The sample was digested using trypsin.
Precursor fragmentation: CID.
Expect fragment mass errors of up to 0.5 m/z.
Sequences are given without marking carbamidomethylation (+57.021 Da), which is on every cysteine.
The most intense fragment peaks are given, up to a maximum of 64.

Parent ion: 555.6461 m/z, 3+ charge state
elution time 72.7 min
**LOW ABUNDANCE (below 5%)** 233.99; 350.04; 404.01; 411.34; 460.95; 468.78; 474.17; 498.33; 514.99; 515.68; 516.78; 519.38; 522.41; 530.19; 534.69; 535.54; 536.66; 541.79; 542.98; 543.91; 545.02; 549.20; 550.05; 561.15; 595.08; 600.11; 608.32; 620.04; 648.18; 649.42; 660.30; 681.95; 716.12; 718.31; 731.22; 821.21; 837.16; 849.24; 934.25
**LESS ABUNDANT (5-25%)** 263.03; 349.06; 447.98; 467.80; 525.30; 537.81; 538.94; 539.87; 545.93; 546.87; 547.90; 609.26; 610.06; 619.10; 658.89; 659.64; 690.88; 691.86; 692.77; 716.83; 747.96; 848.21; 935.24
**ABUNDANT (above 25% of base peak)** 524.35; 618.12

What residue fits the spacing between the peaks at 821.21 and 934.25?
The step is 113.04; leucine or isoleucine (L/I) has residue mass 113.08 and matches it.

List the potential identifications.
NHVELVELLGIVDSK
ID confidence: high
Also possible: none close

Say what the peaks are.
ion	m/z
y3	349.06
y3 M+1	350.04
b8²⁺	467.80
b9²⁺	524.35
y5	561.15
b11²⁺	609.26
y6	618.12
y6 M+1	619.10
b12²⁺	658.89
b13²⁺	716.83
y7	731.22
b7	821.21
b8	934.25

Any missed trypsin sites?
Missed sites: 0.

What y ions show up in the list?
y3, y5, y6 and y7.